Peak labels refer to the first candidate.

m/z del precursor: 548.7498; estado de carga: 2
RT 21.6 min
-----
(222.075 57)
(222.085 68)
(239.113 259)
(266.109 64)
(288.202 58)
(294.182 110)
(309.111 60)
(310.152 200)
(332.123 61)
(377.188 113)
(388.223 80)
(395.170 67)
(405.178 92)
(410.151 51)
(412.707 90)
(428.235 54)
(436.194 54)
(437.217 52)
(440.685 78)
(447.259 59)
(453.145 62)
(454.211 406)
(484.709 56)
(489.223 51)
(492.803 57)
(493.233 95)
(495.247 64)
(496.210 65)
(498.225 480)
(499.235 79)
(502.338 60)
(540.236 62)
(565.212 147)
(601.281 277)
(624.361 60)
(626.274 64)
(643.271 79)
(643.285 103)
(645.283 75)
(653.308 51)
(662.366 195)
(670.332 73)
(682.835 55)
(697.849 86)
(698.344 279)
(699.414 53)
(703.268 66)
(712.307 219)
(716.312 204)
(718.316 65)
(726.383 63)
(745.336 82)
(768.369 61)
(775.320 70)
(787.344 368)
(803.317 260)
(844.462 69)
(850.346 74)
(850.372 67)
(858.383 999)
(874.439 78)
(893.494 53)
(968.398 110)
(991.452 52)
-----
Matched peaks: 294.182 y(2) +FK; 454.211 y(3) +C(cam); 601.281 y(4) +F; 716.312 y(5) +D; 787.344 y(6) +A; 858.383 y(7) +A; 498.225 y(8)++ +H; 239.113 b(2) +TH; 310.152 b(3) +A; 496.210 b(5) +AD; 643.285 b(6) +F; 803.317 b(7) +C(cam); 489.223 y(8)-H2O++; 775.320 a(7); 540.236 prec-NH3++; 395.170 internal-HAAD; 405.178 internal-AADF
First choice: THAADFC(cam)FK
Confidence: confident, 99%
PTMs: carbamidomethylation on C7
Calculated monoisotopic mass: 1095.4808 Da
Precursor error: +3.9 ppm
Share of listed intensity explained: 52%
Bond coverage: 7 of 8
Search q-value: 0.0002
Measured neutral mass: 1095.485 Da
Termini: one end was not made by the enzyme
Residues whose order the peaks leave open: F8-K9

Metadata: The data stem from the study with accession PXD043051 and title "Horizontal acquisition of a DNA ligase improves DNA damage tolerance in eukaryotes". Origin (species): Adineta vaga. Conditions of this sample: material: whole animal soluble protein extract. Peptides were produced with trypsin as the protease. Instrument | timsTOF Pro.